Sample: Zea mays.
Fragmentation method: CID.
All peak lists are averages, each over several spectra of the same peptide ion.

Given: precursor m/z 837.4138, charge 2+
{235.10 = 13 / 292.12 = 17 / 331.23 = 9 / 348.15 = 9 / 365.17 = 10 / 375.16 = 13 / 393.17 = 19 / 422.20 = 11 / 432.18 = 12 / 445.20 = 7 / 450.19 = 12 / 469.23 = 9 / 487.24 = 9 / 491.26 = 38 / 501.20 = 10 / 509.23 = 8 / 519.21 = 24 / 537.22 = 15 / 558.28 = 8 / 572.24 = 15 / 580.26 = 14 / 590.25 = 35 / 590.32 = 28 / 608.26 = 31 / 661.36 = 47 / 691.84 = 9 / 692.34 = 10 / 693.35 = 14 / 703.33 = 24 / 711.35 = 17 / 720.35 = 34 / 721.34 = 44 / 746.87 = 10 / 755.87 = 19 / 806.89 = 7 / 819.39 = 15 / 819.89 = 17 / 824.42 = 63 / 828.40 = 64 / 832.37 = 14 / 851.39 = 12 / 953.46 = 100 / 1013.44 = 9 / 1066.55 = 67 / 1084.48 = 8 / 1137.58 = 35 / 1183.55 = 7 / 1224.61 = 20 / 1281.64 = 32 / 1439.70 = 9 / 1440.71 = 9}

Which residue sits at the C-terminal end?
Lysine, symbol K.

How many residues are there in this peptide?
16 residues long.

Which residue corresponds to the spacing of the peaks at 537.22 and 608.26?
The interval measures 71.04 and matches alanine (A), residue mass 71.04.

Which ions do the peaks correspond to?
[(331.23, "y3"), (491.26, "y4"), (590.32, "y5"), (661.36, "y6"), (824.42, "y7"), (953.46, "y8"), (1066.55, "y9"), (1137.58, "y10"), (1224.61, "y11"), (1281.64, "y12"), (691.84, "y13^2+"), (1439.70, "y14"), (720.35, "y14^2+"), (755.87, "y15^2+"), (235.10, "b2"), (292.12, "b3"), (393.17, "b4"), (450.19, "b5"), (537.22, "b6"), (608.26, "b7"), (721.34, "b8"), (1013.44, "b10"), (1084.48, "b11"), (1183.55, "b12"), (711.35, "y14-H2O^2+"), (746.87, "y15-H2O^2+"), (375.16, "b4-H2O"), (432.18, "b5-H2O"), (519.21, "b6-H2O"), (590.25, "b7-H2O"), (703.33, "b8-H2O"), (832.37, "b9-H2O"), (365.17, "a4"), (422.20, "a5"), (509.23, "a6"), (580.26, "a7"), (693.35, "a8"), (828.40, "parent-H2O^2+"), (692.34, "y13^2+ isotope"), (1440.71, "y14 isotope")]

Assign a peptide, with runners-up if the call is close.
YAGTGSAIEYAVC[Carbamidomethyl]ALK 0.99

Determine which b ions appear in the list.
b2, b3, b4, b5, b6, b7, b8, b10, b11 and b12.

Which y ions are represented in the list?
y3, y4, y5, y6, y7, y8, y9, y10, y11, y12, y13, y14 and y15.